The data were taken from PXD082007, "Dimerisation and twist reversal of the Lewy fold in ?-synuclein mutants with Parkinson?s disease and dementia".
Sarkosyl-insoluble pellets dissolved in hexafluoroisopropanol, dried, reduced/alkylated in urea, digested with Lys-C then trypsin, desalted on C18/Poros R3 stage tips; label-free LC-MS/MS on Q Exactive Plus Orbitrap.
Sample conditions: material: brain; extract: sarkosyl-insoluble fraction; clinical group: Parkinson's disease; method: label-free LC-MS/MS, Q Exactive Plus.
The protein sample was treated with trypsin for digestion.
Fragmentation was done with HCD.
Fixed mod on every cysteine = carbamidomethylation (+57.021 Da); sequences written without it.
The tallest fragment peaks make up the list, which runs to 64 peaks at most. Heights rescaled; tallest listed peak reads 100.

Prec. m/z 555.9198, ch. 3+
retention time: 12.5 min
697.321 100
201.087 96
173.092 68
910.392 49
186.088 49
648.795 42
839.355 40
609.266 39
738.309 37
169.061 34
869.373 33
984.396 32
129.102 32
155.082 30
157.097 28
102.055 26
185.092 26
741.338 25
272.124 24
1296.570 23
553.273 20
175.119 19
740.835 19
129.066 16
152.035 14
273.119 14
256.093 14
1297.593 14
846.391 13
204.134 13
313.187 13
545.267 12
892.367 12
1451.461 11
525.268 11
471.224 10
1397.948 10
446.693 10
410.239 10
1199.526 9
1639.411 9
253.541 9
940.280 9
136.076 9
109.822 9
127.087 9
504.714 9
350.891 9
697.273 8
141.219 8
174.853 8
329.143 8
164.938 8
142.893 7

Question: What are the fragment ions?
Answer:
175.119,y(1) +R
553.273,y(4) +YQS
869.373,y(8)
984.396,y(9) +D
1199.526,y(11) +SK
1296.570,y(12) +P
648.795,y(12)^2
697.321,y(13)^2 +P
740.835,y(14)^2 +S
186.088,b(2) +GQ
273.119,b(3) +S
471.224,b(10)^2
169.061,b(2)-NH3
256.093,b(3)-NH3
313.187,internal-PSK
410.239,internal-PPSK
525.268,internal-PPSKD
136.076,imm(Y)
741.338,y(14)^2 M+1

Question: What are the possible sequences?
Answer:
1. GQSPPSKDGSGDYQSR [99%]

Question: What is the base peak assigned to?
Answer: Peak at m/z 697.321, assigned y(13)^2: the last 13 residues (PPSKDGSGDYQSR), charge 2+.